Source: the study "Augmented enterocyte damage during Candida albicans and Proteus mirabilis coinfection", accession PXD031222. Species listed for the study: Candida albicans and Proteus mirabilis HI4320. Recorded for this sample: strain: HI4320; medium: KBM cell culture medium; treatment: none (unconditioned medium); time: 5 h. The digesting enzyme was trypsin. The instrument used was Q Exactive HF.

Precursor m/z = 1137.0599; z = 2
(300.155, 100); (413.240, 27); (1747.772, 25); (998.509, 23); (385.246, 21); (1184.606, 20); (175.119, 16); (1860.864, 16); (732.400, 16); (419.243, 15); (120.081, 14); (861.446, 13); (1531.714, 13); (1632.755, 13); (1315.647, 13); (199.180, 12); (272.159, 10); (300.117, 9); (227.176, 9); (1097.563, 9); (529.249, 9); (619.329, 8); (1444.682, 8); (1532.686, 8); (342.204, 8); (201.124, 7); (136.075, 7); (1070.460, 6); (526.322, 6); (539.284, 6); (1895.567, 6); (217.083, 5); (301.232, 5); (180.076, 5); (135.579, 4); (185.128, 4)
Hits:
1. ADLIIDTSEMSVHELAEMLR (secure)
Modified residues: none
Chemical formula: C96H161N25O34S2
Theoretical neutral mass: 2272.1079 Da
Mass error: -1.2 ppm
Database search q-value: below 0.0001
Protein match: RNase adapter protein RapZ (rapZ, Q9ZA87)
Protein's organism: Proteus mirabilis
Precursor neutral mass: 2272.105 Da
Stretches of unproven order: A1-L3, A16-E17, M18-L19
Peak labels: 175.119 y1, 185.128 internal LA, 199.180 internal LI-CO, 217.083 internal DT, 227.176 internal LI, 272.159 a3, 300.155 b3, 342.204 internal DLI, 385.246 a4, 413.240 b4, 419.243 y3, 526.322 b5, 619.329 y5, 732.400 y6, 861.446 y7, 998.509 y8, 1097.563 y9, 1184.606 y10, 1315.647 y11, 1444.682 y12, 1531.714 y13, 1632.755 y14, 1747.772 y15, 1860.864 y16